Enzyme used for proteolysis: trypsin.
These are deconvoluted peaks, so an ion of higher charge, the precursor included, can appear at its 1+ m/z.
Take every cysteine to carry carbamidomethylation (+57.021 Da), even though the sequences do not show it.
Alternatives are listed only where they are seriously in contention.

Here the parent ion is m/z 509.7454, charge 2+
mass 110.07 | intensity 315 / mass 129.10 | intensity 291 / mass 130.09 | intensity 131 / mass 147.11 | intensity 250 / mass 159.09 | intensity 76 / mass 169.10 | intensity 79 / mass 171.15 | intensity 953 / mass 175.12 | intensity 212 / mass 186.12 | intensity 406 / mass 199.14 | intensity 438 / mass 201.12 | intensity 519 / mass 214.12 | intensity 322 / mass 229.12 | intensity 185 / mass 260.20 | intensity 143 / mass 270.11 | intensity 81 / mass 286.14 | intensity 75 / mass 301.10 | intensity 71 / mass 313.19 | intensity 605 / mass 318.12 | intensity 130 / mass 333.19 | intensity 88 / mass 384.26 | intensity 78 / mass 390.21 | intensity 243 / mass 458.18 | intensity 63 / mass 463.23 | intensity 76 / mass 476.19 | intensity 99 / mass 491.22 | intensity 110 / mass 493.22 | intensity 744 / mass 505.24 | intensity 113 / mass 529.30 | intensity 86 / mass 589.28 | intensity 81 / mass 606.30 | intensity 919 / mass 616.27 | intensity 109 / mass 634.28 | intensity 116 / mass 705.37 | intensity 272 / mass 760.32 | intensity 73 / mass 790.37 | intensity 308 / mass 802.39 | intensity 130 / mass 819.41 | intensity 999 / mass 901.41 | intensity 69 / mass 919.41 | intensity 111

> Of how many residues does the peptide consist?
Residues: 9.

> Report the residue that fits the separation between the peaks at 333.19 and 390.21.
The difference is 57.02, which corresponds to glycine (G), residue mass 57.02.

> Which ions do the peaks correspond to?
147.11 y1, 333.19 y2, 390.21 y3, 505.24 y4, 634.28 y5, 790.37 y7, 919.41 y8, 229.12 b2, 286.14 b3, 129.10 y1-H2O, 130.09 y1-NH3, 616.27 y5-H2O, 901.41 y8-H2O, 201.12 a2, 159.09 W immonium

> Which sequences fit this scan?
VEGVEDGWK
Assignment confidence: 99%

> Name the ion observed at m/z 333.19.
m/z 333.19 corresponds to y2, i.e. the last 2 residues (WK), charge 1+.

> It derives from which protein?
Methylthioribose-1-phosphate isomerase (LOC118268621, A0A9R0ECL9, Spodoptera frugiperda), residues 30 to 38.

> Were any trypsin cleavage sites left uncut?
No missed cleavages.

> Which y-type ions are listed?
y1, y2, y3, y4, y5, y7 and y8.